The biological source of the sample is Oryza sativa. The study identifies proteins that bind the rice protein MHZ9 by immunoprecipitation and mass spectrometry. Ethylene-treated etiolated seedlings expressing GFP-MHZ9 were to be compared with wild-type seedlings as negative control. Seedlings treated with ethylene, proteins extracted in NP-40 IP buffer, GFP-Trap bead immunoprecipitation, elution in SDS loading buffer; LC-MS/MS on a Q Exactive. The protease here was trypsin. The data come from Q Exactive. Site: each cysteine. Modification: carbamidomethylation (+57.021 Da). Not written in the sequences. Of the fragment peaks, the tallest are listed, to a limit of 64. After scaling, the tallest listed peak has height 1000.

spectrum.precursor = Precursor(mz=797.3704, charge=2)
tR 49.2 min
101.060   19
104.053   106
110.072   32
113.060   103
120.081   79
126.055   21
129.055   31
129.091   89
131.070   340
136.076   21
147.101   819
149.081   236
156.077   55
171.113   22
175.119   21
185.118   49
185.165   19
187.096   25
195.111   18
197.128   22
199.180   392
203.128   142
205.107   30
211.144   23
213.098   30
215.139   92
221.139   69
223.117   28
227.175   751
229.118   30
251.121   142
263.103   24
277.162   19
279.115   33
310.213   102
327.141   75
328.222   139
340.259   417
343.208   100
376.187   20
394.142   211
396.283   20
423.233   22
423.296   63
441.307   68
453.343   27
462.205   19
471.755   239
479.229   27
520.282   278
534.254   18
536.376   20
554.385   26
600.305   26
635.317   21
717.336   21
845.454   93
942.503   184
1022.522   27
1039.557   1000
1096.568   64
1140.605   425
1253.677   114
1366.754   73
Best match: no confident match
Precursor neutral mass: 1592.726 Da